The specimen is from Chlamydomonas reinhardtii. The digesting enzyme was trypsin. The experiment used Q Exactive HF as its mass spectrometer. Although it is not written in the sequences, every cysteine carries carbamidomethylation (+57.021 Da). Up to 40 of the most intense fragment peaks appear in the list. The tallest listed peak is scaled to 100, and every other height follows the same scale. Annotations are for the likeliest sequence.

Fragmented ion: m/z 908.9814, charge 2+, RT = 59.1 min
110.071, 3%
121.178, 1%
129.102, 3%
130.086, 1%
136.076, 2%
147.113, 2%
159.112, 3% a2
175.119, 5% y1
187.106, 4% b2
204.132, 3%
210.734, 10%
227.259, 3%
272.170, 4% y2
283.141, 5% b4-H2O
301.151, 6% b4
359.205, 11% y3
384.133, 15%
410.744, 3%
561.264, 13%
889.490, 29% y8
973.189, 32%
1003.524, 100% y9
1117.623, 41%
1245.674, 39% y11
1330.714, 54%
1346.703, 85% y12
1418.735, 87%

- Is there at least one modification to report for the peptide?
  No.

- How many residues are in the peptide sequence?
  Peptide length = 18 residues.

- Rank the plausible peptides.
  - SVGGVATEINAVNFVSPR (prob. 0.99)

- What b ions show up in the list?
  b2 and b4.

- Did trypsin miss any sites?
  Zero missed sites.

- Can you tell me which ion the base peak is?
  For m/z 1003.524, the assignment is y9: the last 9 residues (NAVNFVSPR), charge 1+.